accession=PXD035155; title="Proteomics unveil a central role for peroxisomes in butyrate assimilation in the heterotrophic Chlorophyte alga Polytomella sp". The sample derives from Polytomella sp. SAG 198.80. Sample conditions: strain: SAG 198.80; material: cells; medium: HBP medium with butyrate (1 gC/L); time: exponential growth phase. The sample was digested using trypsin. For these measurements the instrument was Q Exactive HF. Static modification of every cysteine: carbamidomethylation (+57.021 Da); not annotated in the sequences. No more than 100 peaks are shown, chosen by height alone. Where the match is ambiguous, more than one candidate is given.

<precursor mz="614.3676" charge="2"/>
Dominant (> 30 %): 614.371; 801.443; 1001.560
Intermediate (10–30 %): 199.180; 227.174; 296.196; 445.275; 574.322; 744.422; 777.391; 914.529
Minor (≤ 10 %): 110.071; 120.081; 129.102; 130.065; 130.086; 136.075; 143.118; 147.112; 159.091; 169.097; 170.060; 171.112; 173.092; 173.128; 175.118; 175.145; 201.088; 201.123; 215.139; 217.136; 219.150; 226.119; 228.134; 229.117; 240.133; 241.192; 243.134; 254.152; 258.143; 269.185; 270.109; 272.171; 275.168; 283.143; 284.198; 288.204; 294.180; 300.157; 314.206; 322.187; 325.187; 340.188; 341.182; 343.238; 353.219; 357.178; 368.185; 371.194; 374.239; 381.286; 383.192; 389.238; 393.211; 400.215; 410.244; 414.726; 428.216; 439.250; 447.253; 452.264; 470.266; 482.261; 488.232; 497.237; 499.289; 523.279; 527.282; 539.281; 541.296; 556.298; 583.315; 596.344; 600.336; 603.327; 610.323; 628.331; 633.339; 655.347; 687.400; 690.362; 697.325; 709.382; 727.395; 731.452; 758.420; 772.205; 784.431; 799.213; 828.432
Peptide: LLSLGGLEAVQK (high)
Elemental formula: C55H98N14O17; Matched intensity: 72%; Bonds covered: 10 of 11; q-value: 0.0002; From protein: Phosphoserine aminotransferase (PPAR00522_LOCUS22059, A0A7S0VRF6); Protein positions: 284-295; Observed mass: 1226.721 Da; Order not shown by the fragments: none
Labelled peaks:
y1-H2O: 129.10
y1-NH3: 130.09
int LG-CO: 143.12
y1: 147.11
int LG: 171.11
int EA-CO: 173.09
int LS-CO: 173.13
a2: 199.18
int EA: 201.09
int LS: 201.12
int LE-CO: 215.14
b2: 227.17
int VQ: 228.13
int LE: 243.13
y2-NH3: 258.14
y2: 275.17
b3-H2O: 296.20
int GLE: 300.16
b3: 314.21
int GGLE: 357.18
y3: 374.24
y4: 445.28
y5: 574.32
p 2+: 614.37
y6: 687.40
y7-NH3: 727.40
y7: 744.42
y8: 801.44
y9: 914.53
y10: 1001.56